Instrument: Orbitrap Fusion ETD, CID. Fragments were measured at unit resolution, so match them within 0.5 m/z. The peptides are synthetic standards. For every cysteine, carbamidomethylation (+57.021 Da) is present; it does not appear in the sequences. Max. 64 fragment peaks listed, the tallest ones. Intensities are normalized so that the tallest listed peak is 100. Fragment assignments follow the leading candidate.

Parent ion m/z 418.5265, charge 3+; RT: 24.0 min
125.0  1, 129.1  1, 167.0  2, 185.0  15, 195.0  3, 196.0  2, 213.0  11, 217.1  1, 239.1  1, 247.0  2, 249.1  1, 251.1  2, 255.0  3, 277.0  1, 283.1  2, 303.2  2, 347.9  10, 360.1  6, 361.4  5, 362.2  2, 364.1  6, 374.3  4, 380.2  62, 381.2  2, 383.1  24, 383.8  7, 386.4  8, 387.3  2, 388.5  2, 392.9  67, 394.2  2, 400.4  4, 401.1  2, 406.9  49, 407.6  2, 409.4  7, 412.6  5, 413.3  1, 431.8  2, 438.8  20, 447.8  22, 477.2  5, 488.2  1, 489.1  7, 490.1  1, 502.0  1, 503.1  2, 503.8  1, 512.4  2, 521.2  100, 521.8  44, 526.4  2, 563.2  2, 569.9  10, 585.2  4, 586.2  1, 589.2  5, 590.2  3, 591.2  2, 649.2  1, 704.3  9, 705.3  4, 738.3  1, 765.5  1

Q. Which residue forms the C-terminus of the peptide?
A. Lysine, i.e. K.

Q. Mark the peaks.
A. a2+ (185.0), b2-H2O+ (195.0), b2+ (213.0), y5++ (303.2), y8+++ (347.9), b3+ (360.1), y3+ (364.1), y9+++ or b6-H2O++ (380.2), y6++ (383.1), y7-H2O++ (438.8), y7++ (447.8), y4+ (477.2), b4+ (489.1), b4+ M+1 (490.1), y8++ (521.2), y9++ (569.9)

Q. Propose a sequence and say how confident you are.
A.
#1 DPFECKICGK - almost certain, 99%

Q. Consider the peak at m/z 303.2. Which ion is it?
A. m/z 303.2 corresponds to y5++, i.e. the last 5 residues (KICGK), charge 2+.

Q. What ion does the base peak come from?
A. m/z 521.2 is due to y8++, that is, the last 8 residues (FECKICGK), charge 2+.

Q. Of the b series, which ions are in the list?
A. b2, b3 and b4.

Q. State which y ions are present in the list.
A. y3, y4, y5, y6, y7, y8 and y9.